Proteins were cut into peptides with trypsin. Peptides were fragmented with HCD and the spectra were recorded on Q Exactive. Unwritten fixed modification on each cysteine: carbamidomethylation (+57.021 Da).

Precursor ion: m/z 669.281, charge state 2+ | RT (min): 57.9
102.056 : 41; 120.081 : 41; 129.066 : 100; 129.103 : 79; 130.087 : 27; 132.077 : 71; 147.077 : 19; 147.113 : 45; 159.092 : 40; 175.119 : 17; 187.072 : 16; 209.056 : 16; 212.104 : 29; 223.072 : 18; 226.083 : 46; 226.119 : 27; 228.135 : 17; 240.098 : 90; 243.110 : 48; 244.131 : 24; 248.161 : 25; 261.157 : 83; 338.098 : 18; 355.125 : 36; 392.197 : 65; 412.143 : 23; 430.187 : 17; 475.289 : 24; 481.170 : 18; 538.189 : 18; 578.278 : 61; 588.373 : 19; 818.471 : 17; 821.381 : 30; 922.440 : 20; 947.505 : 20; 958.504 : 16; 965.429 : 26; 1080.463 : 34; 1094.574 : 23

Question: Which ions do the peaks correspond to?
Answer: 240.10 [b2-H2O], 261.16 [y2], 129.10 [y1-H2O], 392.20 [y3], 578.28 [y4], 147.11 [y1], 102.06 [a1], 159.09 [immonium W], 355.13 [b3-H2O], 1080.46 [y9], 821.38 [y6], 130.09 [y1-NH3], 965.43 [y8], 244.13 [y2-NH3], 412.14 [b4-H2O], 430.19 [GWW internal]

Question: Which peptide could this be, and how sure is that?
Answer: {"EQDGSGWWMNK": "99%"}

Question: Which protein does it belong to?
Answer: Fibrinogen gamma chain (FGG, P02679), residues 354 to 364.

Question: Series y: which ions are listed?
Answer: y1, y2, y3, y4, y6, y8 and y9.

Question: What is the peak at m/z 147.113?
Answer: m/z 147.113: y1, the last residue (K), charge 1+.